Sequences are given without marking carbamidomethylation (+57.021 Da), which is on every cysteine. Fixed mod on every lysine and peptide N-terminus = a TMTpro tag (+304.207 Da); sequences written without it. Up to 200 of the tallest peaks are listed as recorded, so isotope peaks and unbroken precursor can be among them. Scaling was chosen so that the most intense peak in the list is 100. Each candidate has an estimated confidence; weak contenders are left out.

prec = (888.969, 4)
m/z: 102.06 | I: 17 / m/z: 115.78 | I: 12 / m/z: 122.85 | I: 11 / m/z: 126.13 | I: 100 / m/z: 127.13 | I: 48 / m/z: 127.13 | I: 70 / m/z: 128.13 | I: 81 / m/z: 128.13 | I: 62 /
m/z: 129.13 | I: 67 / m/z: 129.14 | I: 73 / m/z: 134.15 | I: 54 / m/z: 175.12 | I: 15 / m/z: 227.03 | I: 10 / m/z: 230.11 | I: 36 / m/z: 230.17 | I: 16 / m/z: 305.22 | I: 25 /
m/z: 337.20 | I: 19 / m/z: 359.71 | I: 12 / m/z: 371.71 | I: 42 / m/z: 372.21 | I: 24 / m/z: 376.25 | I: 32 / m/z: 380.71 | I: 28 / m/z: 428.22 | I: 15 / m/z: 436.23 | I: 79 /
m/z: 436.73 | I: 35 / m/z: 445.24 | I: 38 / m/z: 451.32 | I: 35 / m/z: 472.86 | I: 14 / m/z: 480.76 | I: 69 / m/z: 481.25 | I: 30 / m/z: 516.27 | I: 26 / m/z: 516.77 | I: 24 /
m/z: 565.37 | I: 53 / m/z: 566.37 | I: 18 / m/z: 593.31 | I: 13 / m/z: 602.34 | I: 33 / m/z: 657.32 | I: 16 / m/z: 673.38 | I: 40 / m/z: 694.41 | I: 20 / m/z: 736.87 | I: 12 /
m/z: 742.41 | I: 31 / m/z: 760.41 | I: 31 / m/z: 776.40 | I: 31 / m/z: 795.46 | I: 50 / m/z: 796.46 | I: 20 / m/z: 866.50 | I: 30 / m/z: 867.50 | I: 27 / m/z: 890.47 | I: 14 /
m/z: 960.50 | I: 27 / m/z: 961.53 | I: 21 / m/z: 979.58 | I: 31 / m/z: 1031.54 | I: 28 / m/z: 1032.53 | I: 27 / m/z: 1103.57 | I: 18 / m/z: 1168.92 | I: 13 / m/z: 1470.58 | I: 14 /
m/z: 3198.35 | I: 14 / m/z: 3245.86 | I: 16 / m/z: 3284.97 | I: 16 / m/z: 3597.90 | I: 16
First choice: APEASEAAATQASPTTQLSETQVLATENK [90%]
Modifications: only the fixed ones; Elemental formula: C138[13C]14H252N36[15N]4O56; Monoisotopic mass: 3551.8452 Da; Share of listed intensity explained: 59%; Bonds covered: 11 of 28; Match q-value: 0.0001; Protein match: Melanoma-associated antigen D1 (Maged2, Q9ER67); Protein positions: 72-100; Protein's organism: Mus musculus; Measured neutral mass: 3551.847 Da; Order not shown by the fragments: P2-A4, E6-A7, A9-V23
Explained peaks:
102.06	immonium E
126.13	tag reporter
127.13	tag reporter
127.13	tag reporter
128.13	tag reporter
128.13	tag reporter
129.13	tag reporter
129.14	tag reporter
134.15	tag reporter
305.22	whole tag
376.25	b1
428.22	int(PTTQ)
451.32	y1
565.37	y2
566.37	y2 isotope
673.38	b4
694.41	y3
742.41	b5-H2O
760.41	b5
795.46	y4
796.46	y4 isotope
866.50	y5
867.50	y5 isotope
960.50	b7
979.58	y6
1031.54	b8
1032.53	b8 isotope

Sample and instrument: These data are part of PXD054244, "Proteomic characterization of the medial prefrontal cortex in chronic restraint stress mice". The sample derives from Mus musculus. Recorded for this sample: material: medial prefrontal cortex. Proteins were subjected to digestion with trypsin. Instrument of acquisition: Orbitrap Fusion Lumos.